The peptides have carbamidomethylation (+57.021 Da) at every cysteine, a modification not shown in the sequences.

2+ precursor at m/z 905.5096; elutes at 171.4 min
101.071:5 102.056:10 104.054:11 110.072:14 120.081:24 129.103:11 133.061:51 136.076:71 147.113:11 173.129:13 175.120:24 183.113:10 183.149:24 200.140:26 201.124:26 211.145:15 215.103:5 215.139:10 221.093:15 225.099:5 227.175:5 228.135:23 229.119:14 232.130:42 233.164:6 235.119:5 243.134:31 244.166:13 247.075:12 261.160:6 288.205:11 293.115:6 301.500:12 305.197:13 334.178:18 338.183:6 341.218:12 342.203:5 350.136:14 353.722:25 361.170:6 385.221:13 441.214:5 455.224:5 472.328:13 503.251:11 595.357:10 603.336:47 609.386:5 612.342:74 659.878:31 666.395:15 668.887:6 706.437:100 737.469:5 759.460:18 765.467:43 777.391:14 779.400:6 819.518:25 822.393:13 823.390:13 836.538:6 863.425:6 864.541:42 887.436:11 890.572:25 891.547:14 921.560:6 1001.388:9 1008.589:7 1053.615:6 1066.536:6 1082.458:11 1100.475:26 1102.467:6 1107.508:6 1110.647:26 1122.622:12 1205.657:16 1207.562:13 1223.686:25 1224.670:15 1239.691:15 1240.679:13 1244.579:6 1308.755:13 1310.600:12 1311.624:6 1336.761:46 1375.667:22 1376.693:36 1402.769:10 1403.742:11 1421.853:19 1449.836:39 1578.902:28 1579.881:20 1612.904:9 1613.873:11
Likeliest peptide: DRLPLAVVGSNTIIEVN
P(correct): 99%
Also possible: none found
Modified residues: none | Molecular formula: C79H136N22O26 | Calculated monoisotopic mass: 1808.9996 Da | Mass error: +2.8 ppm | Bond coverage: 13 of 16 | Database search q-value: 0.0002 | Neutral mass: 1809.005 Da | Cleavage: one end was not made by the enzyme | Residues whose order the peaks leave open: D1-L3, P4-L5
Explained peaks:
m/z 102.056: E immonium
m/z 133.061: y1
m/z 215.103: y2-17
m/z 232.130: y2
m/z 342.203: internal IEV
m/z 361.170: y3
m/z 385.221: b3
m/z 595.357: b5
m/z 603.336: b12-18^2
m/z 612.342: b12^2
m/z 659.878: b13-18^2
m/z 666.395: b6
m/z 668.887: b13^2
m/z 737.469: a7
m/z 765.467: b7
m/z 836.538: a8
m/z 864.541: b8
m/z 921.560: b9
m/z 1008.589: b10
m/z 1122.622: b11
m/z 1205.657: b12-18
m/z 1223.686: b12
m/z 1336.761: b13
m/z 1421.853: a14
m/z 1449.836: b14
m/z 1578.902: b15

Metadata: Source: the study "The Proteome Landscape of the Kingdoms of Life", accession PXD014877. Conditions of this sample: organism: Gallus gallus; fraction: high-pH fraction 7. The sample was digested using trypsin. Recorded with HCD fragmentation (instrument: Q Exactive).